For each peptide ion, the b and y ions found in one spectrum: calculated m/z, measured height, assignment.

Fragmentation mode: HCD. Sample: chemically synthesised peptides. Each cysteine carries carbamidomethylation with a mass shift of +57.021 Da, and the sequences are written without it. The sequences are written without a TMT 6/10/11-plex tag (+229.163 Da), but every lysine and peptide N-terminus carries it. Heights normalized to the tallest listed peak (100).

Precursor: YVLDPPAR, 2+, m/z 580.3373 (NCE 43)
175.1190 : 24 = y1,
246.1561 : 2 = y2,
343.2088 : 7 = y3,
393.2336 : 29 = b1,
440.2616 : 100 = y4,
492.3019 : 17 = b2,
605.3860 : 6 = b3,
720.4130 : 19 = b4

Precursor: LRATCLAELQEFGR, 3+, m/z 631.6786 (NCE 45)
175.1190 : 95 = y1,
232.1404 : 24 = y2,
250.1813 : 24 = b2++,
336.2237 : 8 = b4++,
343.2543 : 33 = b1,
379.2088 : 76 = y3,
416.2390 : 47 = b5++,
472.7811 : 32 = b6++,
499.3554 : 6 = b2,
570.3925 : 4 = b3,
572.8209 : 100 = b8++,
629.3630 : 18 = b9++,
636.3100 : 31 = y5,
671.4402 : 10 = b4,
693.3923 : 6 = b10++,
749.3940 : 48 = y6,
831.4708 : 12 = b5,
878.4366 : 28 = y7,
944.5549 : 13 = b6,
949.4738 : 37 = y8,
1015.5920 : 16 = b7,
1062.5579 : 12 = y9,
1144.6346 : 35 = b8,
1222.5885 : 6 = y10,
1257.7186 : 5 = b9,
1323.6361 : 4 = y11,
1394.6732 : 6 = y12

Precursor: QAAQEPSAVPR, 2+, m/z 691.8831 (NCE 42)
175.1190 : 38 = y1,
272.1717 : 80 = y2,
358.2288 : 100 = b1,
371.2401 : 11 = y3,
429.2659 : 56 = b2,
442.2773 : 9 = y4,
500.3030 : 47 = b3,
529.3093 : 4 = y5,
626.3621 : 75 = y6,
628.3616 : 50 = b4,
755.4046 : 5 = y7,
757.4042 : 56 = b5,
854.4570 : 2 = b6,
883.4632 : 5 = y8,
941.4890 : 8 = b7,
954.5003 : 11 = y9,
1012.5261 : 9 = b8,
1025.5375 : 14 = y10,
1111.5945 : 2 = b9

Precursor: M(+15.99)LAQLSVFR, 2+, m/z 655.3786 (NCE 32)
175.1190 : 100 = y1,
322.1874 : 12 = y2,
377.2056 : 36 = b1,
421.2558 : 8 = y3,
490.2897 : 15 = b2,
508.2878 : 16 = y4,
561.3268 : 17 = b3,
621.3719 : 18 = y5,
689.3854 : 25 = b4,
749.4304 : 19 = y6,
802.4694 : 12 = b5,
820.4676 : 44 = y7,
889.5015 : 17 = b6,
933.5516 : 54 = y8,
988.5699 : 16 = b7,
1135.6383 : 9 = b8

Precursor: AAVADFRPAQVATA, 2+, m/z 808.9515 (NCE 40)
191.1026 : 8 = y2,
301.2073 : 49 = b1,
372.2444 : 51 = b2,
471.3128 : 33 = b3,
480.7769 : 7 = b7++,
542.3500 : 23 = b4,
628.8511 : 12 = b10++,
657.3769 : 86 = b5,
678.3853 : 6 = b11++,
713.9039 : 3 = b12++,
764.4277 : 2 = b13++,
804.4453 : 10 = b6,
813.4577 : 4 = y8,
960.5261 : 100 = y9,
1075.5531 : 5 = y10,
1128.6364 : 2 = b9,
1146.5902 : 5 = y11,
1245.6586 : 5 = y12,
1316.6957 : 9 = y13

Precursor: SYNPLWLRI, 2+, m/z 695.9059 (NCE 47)
288.2030 : 12 = y2,
317.2022 : 27 = b1,
401.2871 : 2 = y3,
480.2656 : 26 = b2,
587.3664 : 4 = y4,
594.3085 : 100 = b3,
691.3613 : 13 = b4,
797.5032 : 4 = y6,
804.4453 : 16 = b5,
1074.6095 : 1 = y8

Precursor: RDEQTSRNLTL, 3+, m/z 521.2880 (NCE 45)
132.1019 : 60 = y1,
193.6393 : 32 = b1++,
233.1496 : 34 = y2,
251.1528 : 100 = b2++,
315.6741 : 62 = b3++,
379.7034 : 22 = b4++,
430.2272 : 38 = b5++,
473.7432 : 28 = b6++,
501.2982 : 20 = b2,
531.2829 : 20 = y9++,
551.7938 : 16 = b7++,
608.8152 : 12 = b8++,
630.3409 : 54 = b3,
758.3994 : 16 = b4,
804.4574 : 16 = y7,
946.4791 : 10 = b6,
1061.5586 : 8 = y9

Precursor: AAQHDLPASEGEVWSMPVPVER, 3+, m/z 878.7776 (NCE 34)
175.1190 : 15 = y1,
301.2073 : 4 = b1,
304.1616 : 4 = y2,
319.1846 : 11 = b4++,
372.2444 : 6 = b2,
376.6981 : 100 = b5++,
433.2401 : 46 = b6++,
481.7665 : 16 = b7++,
500.2827 : 48 = y4,
517.2850 : 18 = b8++,
560.8011 : 6 = b9++,
599.3511 : 3 = y5,
625.3223 : 12 = b10++,
637.3619 : 11 = b4,
653.8331 : 22 = b11++,
696.4039 : 78 = y6,
718.3544 : 63 = b12++,
752.3889 : 63 = b5,
767.8886 : 21 = b13++,
827.4444 : 23 = y7,
865.4730 : 67 = b6,
904.4443 : 4 = b15++,
914.4764 : 57 = y8,
1033.5629 : 4 = b8,
1100.5558 : 57 = y9,
1199.6241 : 17 = y10,
1249.6375 : 2 = b10,
1328.6667 : 5 = y11,
1385.6882 : 12 = y12,
1435.7015 : 4 = b12,
1514.7308 : 4 = y13,
1601.7628 : 7 = y14,
1769.8527 : 4 = y16